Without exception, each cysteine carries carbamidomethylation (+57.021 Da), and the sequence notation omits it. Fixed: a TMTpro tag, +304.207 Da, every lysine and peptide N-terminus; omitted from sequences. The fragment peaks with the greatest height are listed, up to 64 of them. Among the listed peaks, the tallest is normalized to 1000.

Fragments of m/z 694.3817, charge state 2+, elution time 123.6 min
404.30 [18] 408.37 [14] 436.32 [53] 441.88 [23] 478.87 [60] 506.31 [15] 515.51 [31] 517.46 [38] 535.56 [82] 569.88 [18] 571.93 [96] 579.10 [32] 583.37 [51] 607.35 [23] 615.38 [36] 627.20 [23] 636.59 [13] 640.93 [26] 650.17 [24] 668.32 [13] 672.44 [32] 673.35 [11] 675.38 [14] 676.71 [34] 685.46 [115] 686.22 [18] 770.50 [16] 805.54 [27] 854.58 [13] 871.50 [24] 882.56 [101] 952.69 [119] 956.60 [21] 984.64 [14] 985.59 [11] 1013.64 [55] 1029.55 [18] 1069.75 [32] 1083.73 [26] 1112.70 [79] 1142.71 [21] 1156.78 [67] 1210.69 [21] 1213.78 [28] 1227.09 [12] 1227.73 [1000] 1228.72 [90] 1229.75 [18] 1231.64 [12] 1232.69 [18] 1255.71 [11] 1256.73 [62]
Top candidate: MFLWMVTR 99%
Molecular formula: C59[13C]7H103N13[15N]2O13S2 | Theoretical neutral mass: 1386.7477 Da | Share of listed intensity explained: 23% | Cleavages seen: 6 of 7 | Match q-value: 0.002 | Observed mass: 1386.749 Da | Order taken from the database: L3-W4
Peak labels: 408.37 a_1 | 436.32 b_1 | 583.37 b_2 | 685.46 precursor-H2O 2+ | 805.54 y_6 | 882.56 b_4 | 952.69 y_7 | 1013.64 b_5 | 1112.70 b_6 | 1213.78 b_7

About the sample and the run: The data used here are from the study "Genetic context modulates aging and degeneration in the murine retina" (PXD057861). The sample was prepared from Mus musculus. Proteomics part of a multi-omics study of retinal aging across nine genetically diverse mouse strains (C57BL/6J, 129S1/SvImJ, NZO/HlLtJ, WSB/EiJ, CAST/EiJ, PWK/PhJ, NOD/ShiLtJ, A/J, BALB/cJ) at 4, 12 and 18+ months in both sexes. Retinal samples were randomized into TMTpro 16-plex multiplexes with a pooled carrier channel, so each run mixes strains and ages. Protease: trypsin. Fragmentation: CID; instrument: Orbitrap Eclipse. Fragments were measured at unit resolution, so match them within 0.5 m/z.